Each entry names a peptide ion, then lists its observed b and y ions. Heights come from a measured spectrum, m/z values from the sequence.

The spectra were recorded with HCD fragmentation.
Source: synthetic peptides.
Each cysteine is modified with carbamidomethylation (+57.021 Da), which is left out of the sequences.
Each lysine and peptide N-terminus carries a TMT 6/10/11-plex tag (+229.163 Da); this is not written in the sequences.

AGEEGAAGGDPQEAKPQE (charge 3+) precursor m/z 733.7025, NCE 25
276.119/0.020 [y2]
365.718/0.010 [y4++]
373.172/0.580 [y3]
578.314/0.420 [y8++]
616.314/0.010 [b4]
635.827/0.020 [y9++]
664.338/0.010 [y10++]
673.335/0.030 [b5]
728.367/0.040 [y12++]
730.430/0.110 [y4]
744.373/0.090 [b6]
801.467/0.110 [y5]
815.410/0.080 [b7]
872.431/0.030 [b8]
913.968/1.000 [b15++]
930.509/0.060 [y6]
1044.479/0.370 [b10]
1155.621/0.060 [y8]

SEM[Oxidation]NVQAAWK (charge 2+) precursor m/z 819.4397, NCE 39
317.202/0.450 [b1]
376.276/1.000 [y1]
446.245/0.600 [b2]
562.355/0.810 [y2]
593.280/0.100 [b3]
633.392/0.590 [y3]
704.429/0.580 [y4]
707.323/0.150 [b4]
806.392/0.140 [b5]
832.488/0.380 [y5]
931.556/0.120 [y6]
934.450/0.110 [b6]
1005.487/0.110 [b7]
1045.599/0.170 [y7]
1076.524/0.070 [b8]
1262.604/0.060 [b9]

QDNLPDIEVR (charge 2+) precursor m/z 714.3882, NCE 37
175.119/0.570 [y1]
274.187/0.960 [y2]
358.229/0.230 [b1]
403.230/0.060 [y3]
473.256/0.580 [b2]
516.314/1.000 [y4]
587.299/0.560 [b3]
631.341/0.040 [y5]
700.383/0.610 [b4]
728.394/0.260 [y6]
797.435/0.030 [b5]
841.478/0.120 [y7]
912.462/0.800 [b6]
955.521/0.440 [y8]
1025.547/0.140 [b7]
1070.548/0.190 [y9]
1154.589/0.280 [b8]
1253.657/0.120 [b9]

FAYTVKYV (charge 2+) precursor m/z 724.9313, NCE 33
377.239/0.650 [b1]
448.276/0.520 [b2]
584.860/1.000 [b6++]
611.339/0.310 [b3]
638.407/0.440 [y3]
666.392/0.630 [b7++]
712.387/0.320 [b4]
737.476/0.220 [y4]
811.455/0.260 [b5]
838.524/0.310 [y5]
1001.587/0.310 [y6]
1072.624/0.400 [y7]

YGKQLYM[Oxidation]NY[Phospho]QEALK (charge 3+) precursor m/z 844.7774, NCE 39
376.276/1.000 [y1]
393.234/0.190 [b1]
404.260/0.150 [b3++]
450.255/0.070 [b2]
468.289/0.550 [b4++]
489.360/0.490 [y2]
524.831/0.630 [b5++]
560.397/0.570 [y3]
606.363/0.650 [b6++]
679.881/0.080 [b7++]
689.440/0.340 [y4]
736.902/0.090 [b8++]
807.513/0.060 [b3]
817.498/0.210 [y5]
858.417/0.030 [b9++]
922.446/0.010 [b10++]
935.571/0.110 [b4]
986.968/0.020 [b11++]
1048.656/0.080 [b5]
1060.528/0.060 [y6]
1174.571/0.060 [y7]
1211.719/0.060 [b6]

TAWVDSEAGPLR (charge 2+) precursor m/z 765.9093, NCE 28
175.119/0.230 [y1]
331.218/0.280 [b1]
385.256/0.040 [y3]
402.255/0.320 [b2]
442.277/0.070 [y4]
513.314/0.480 [y5]
588.334/0.180 [b3]
687.403/0.150 [b4]
729.389/1.000 [y7]
802.430/0.880 [b5]
844.416/0.180 [y8]
889.462/0.060 [b6]
943.484/0.190 [y9]
1018.504/0.230 [b7]
1089.541/0.140 [b8]
1129.564/0.190 [y10]
1146.563/0.140 [b9]
1200.601/0.190 [y11]
1356.700/0.050 [b11]

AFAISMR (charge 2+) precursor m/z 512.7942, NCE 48
175.119/0.640 [y1]
301.207/0.480 [b1]
306.159/0.090 [y2]
393.191/0.080 [y3]
448.276/0.730 [b2]
506.276/0.060 [y4]
519.313/1.000 [b3]
577.313/0.070 [y5]
632.397/0.190 [b4]
719.429/0.060 [b5]
724.381/0.060 [y6]